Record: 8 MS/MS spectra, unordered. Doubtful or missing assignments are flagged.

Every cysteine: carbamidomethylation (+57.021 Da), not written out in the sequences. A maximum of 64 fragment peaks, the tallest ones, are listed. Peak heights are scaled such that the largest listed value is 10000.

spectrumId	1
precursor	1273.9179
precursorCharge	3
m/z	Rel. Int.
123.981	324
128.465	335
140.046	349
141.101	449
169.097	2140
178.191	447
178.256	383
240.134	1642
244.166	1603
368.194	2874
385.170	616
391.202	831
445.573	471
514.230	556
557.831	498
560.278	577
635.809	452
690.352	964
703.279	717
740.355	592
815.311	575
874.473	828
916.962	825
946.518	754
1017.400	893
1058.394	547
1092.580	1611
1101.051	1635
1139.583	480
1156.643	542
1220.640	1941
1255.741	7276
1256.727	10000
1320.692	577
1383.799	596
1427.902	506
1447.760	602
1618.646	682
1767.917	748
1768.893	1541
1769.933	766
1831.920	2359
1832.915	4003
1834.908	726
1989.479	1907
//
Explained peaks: 240.134: PAA internal, 244.166: y2, 368.194: PAAQ internal, 391.202: y3, 690.352: y6, 703.279: b8, 874.473: y8, 1017.400: b12, 1092.580: y10, 1156.643: y11-CH4SO, 1220.640: y11, 1447.760: y13, 1618.646: b19, 1831.920: y17, 1832.915: y17 13C
Possible identities:
1) AMAGGDEAAGGEAGADSAEPAAQPATDQVQFAALGELM[+15.9949]PK selected as M+3: 85%
PTMs: oxidation on M38
Bond coverage: 11 of 39
Taxon: Trichoplusia ni

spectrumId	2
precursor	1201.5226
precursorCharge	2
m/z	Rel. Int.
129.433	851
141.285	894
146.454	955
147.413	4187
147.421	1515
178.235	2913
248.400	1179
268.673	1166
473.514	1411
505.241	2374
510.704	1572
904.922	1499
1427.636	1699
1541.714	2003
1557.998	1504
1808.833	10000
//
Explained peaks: 505.241: y4, 904.922: y16^2, 1427.636: y12, 1808.833: y16
Possible identities:
1) EGNEYPGINFNTSNIMDTNDR selected as M+1: 60%

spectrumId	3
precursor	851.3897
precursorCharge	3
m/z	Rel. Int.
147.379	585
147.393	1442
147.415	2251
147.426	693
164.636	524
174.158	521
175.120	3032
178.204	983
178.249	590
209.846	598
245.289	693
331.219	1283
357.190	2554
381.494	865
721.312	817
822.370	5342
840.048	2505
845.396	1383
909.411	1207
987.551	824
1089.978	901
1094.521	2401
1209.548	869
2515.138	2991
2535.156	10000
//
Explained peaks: 175.120: y1, 331.219: y2, 357.190: b3, 721.312: y12-NH3^2, 822.370: b14^2, 845.396: precursor-H2O^3, 909.411: y8, 1089.978: y19-NH3^2, 1094.521: b10, 1209.548: b11
Possible identities:
1) AERPPPPAYDDRYN[+0.9840]GYGGEDRR: 90%
PTMs: deamidation on N14
Bond coverage: 6 of 21
Taxon: Trichoplusia ni

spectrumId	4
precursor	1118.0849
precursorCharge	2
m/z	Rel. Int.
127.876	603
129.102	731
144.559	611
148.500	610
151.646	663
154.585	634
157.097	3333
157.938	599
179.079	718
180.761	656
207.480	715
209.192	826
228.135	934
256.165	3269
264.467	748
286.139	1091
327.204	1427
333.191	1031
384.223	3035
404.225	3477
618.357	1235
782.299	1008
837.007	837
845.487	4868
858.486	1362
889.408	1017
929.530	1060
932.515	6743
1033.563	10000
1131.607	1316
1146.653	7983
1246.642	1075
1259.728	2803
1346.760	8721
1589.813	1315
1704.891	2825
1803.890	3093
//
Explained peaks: 129.102: a1, 157.097: b1, 228.135: VAG internal, 256.165: b2, 327.204: b3, 333.191: y3, 384.223: b4, 404.225: y4, 618.357: y6, 845.487: y9, 889.408: b8, 932.515: y10, 1033.563: y11, 1146.653: y12, 1259.728: y13, 1346.760: y14, 1704.891: y17
Possible identities:
1) [+43.0058]-IVAGFDNESLLTSGGLTIAGTR: 90%
PTMs: carbamylation on the N-terminus
Bond coverage: 14 of 21
Taxon: Trichoplusia ni

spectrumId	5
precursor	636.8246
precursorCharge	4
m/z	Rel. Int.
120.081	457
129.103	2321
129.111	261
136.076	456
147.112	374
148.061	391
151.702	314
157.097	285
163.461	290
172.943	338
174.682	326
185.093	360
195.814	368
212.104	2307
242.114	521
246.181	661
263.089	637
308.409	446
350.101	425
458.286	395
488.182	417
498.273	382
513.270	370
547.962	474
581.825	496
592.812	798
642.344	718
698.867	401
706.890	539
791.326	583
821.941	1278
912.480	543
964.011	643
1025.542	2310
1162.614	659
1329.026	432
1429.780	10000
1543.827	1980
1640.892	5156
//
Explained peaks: 129.103: a2, 147.112: y1, 157.097: b2, 212.104: PN internal, 246.181: y2, 350.101: SDM[+15.9949] internal, 488.182: b5-H2O, 498.273: y4, 581.825: y10^2, 706.890: y13-NH3^2, 791.326: b8, 912.480: y8, 1025.542: y9, 1162.614: y10, 1429.780: y13, 1543.827: y14, 1640.892: y15
Possible identities:
1) GVSDM[+15.9949]IN[+0.9840]GLPNPGLHIDSIVHDVK: 85%
PTMs: oxidation on M5 and deamidation on N7
Bond coverage: 11 of 23
Taxon: Trichoplusia ni

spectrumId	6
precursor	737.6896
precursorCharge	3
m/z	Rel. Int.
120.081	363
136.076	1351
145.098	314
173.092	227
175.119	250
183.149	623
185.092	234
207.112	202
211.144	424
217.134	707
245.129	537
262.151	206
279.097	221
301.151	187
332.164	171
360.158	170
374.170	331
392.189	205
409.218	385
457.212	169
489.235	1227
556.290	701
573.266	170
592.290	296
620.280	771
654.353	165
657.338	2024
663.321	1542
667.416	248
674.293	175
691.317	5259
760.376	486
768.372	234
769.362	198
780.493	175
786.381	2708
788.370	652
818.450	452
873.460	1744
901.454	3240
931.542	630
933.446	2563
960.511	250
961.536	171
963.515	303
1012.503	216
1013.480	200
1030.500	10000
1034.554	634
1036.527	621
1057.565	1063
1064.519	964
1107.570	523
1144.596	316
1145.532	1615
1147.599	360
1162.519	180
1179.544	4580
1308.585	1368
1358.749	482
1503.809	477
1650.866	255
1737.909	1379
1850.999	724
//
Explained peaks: 120.081: immonium F, 136.076: immonium Y, 175.119: y1, 183.149: PL-CO internal, 211.144: PL internal, 245.129: y2-NH3, 262.151: y2, 279.097: YD internal, 360.158: DPF internal, 374.170: PFE internal, 392.189: y3-NH3, 409.218: y3, 457.212: b4, 489.235: PLYD internal, 556.290: y4, 573.266: y9^2, 620.280: b5, 657.338: y5, 663.321: a6, 674.293: b6-NH3, 691.317: b6, 760.376: a7, 768.372: y6-H2O, 769.362: y6-NH3, 786.381: y6, 788.370: b7, 873.460: a8, 901.454: b8, 933.446: y7, 1012.503: y8-H2O, 1013.480: y8-NH3, 1030.500: y8, 1036.527: a9, 1064.519: b9, 1145.532: y9, 1162.519: b10-NH3, 1179.544: b10, 1308.585: y10
Possible identities:
1) NREGYAPLYDPFETFFSR selected as M+2: 90%
PTMs: none
Bond coverage: 14 of 17

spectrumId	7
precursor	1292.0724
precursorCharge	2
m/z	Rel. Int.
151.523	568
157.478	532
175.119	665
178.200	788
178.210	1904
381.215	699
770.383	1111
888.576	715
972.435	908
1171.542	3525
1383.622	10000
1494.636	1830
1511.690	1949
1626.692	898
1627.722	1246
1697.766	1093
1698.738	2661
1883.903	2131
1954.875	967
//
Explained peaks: 175.119: y1, 770.383: y6, 972.435: y8, 1171.542: y11, 1383.622: y13, 1494.636: y14-NH3, 1511.690: y14, 1626.692: y15, 1697.766: y16, 1698.738: b18, 1954.875: y18
Possible identities:
1) ATNPSSAAWADQPDGAASDATFFER: 90%
PTMs: none
Bond coverage: 10 of 24
Taxon: Trichoplusia ni

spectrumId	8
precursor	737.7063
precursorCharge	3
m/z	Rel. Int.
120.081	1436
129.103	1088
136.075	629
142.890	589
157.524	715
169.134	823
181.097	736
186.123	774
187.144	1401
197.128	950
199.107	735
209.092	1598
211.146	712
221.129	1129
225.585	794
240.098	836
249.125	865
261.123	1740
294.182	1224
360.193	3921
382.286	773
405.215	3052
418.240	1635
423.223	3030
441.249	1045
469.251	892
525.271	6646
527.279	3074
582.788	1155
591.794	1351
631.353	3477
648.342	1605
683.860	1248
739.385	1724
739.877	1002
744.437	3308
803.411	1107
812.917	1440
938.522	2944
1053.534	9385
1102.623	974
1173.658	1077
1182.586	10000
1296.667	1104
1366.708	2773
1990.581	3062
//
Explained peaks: 120.081: immonium F, 199.107: a2, 209.092: b2-H2O, 211.146: PL internal, 221.129: TF-CO internal, 249.125: TF internal, 418.240: y4, 423.223: b4-H2O, 441.249: y8^2, 527.279: y10^2, 582.788: y11-H2O^2, 591.794: y11^2, 631.353: y6, 648.342: y12^2, 683.860: y13^2, 739.385: y14-NH3^2, 744.437: y7, 803.411: y15-H2O^2, 938.522: y9, 1053.534: y10, 1182.586: y11, 1366.708: y13
Possible identities:
1) EPLTFEQAIEN[+0.9840]GHLNVATAR: 90%
PTMs: deamidation on N11
Bond coverage: 9 of 19

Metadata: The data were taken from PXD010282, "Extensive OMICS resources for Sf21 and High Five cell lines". Species in the dataset: Spodoptera frugiperda and Trichoplusia ni. Proteolysis: trypsin. Fragment peaks have been charge-reduced to 1+ wherever their charge could be determined.